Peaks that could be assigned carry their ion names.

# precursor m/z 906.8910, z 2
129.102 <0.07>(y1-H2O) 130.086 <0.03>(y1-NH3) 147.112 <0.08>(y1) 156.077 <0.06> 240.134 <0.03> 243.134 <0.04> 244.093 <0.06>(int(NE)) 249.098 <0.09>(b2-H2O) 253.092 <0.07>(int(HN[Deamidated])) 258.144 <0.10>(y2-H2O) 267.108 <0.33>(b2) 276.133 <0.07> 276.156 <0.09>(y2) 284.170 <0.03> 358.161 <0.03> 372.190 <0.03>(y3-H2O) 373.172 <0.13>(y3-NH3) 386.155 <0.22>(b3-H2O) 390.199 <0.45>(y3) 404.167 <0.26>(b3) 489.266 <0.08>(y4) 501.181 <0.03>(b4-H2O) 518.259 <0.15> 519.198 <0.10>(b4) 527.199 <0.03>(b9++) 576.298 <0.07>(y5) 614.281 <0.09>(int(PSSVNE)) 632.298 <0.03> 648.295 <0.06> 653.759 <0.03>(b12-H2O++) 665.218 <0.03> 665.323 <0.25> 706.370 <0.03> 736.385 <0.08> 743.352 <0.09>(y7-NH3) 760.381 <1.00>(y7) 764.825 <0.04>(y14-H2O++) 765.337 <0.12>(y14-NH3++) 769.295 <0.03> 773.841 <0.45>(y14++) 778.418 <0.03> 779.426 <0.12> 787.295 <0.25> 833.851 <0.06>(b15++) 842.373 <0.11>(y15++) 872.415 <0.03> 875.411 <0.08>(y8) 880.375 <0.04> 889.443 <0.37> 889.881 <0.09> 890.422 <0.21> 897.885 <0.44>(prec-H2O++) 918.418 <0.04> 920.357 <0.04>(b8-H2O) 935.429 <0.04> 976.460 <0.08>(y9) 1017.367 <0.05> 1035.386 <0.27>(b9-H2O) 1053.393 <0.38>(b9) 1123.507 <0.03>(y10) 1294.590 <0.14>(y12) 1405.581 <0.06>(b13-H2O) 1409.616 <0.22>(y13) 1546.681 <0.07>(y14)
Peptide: EHHN[Deamidated]GNFTDPSSVNEK - 0.99
Mods: deamidation on N4; Elemental formula: C75H109N23O30; Calculated monoisotopic mass: 1811.7711 Da; Precursor mass error: -2.0 ppm; Matched intensity: 74%; Bonds covered: 13 of 15; Organism: Homo sapiens; Observed mass: 1811.767 Da; Residues whose order the peaks leave open: G5-N6, P10-S11

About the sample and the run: organism=Homo sapiens. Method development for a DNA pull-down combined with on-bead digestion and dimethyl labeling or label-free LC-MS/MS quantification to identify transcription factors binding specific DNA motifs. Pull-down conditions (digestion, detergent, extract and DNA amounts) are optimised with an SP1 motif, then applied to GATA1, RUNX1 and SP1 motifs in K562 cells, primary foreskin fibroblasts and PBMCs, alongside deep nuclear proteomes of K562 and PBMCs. Recorded for this sample: strain: K562; treatment: none (nuclear proteome); extract: nuclear extract, FASP digest; method: label-free, SAX fractionation; fraction: SAX pH 8. The protein sample was treated with trypsin for digestion. Fragmentation: HCD.